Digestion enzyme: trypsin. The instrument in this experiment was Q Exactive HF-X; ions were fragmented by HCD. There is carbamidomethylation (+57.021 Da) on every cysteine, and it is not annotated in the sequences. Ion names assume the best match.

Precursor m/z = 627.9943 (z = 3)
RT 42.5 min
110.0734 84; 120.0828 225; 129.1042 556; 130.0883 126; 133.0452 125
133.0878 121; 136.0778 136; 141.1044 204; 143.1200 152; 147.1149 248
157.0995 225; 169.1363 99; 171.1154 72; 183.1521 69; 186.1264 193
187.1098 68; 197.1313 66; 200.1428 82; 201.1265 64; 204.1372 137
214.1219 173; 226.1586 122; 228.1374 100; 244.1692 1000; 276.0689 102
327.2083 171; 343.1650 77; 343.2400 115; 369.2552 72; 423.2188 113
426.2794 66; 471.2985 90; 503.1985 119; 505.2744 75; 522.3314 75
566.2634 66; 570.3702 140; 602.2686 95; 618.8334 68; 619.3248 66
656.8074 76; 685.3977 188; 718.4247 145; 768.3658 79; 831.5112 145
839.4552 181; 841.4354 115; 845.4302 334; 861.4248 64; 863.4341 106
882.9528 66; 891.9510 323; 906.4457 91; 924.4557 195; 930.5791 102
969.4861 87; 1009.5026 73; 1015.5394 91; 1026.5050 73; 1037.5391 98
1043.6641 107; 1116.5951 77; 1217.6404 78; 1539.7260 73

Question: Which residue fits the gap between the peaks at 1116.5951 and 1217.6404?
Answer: It works out to 101.0453, which fits threonine (T) (residue mass 101.0477).

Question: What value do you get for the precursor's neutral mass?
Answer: Neutral mass = 3 × (m/z − 1.00728) = 1880.961 Da.

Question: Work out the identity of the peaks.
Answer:
- 147.1149: y1 +K
- 244.1692: y2 +P
- 343.2400: y3 +V
- 471.2985: y4 +Q
- 570.3702: y5 +V
- 685.3977: y6 +D
- 845.4302: y7 +C
- 423.2188: y7 2+
- 1015.5394: y9 +GI
- 1116.5951: y10 +T
- 1217.6404: y11 +T
- 863.4341: y15 2+
- 891.9510: y16 2+ +G
- 157.0995: b2 +VG
- 924.4557: b9
- 1037.5391: b10 +I
- 656.8074: b12 2+ +CD
- 1539.7260: b14 +VQ
- 130.0883: y1-NH3
- 226.1586: y2-H2O
- 882.9528: y16-H2O 2+
- 906.4457: b9-H2O
- 129.1042: a2
- 143.1200: int. GL-CO
- 169.1363: int. VP-CO
- 171.1154: int. GL
- 197.1313: int. VP
- 200.1428: int. VQ-CO
- 228.1374: int. VQ
- 276.0689: int. CD
- 343.1650: int. DVQ
- 503.1985: int. CDVQ
- 110.0734: H immonium
- 133.0452: C(cam) immonium

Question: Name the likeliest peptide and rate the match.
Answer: VGLEEHTTGICDVQVPK (confident)
Likely also present: NVLVIGADKLSK/2 at m/z 628.89, with b2 214.1219, b3 327.2083, b4 426.2794, y7 718.4247, y8 831.5112, y9 930.5791, y10 1043.6641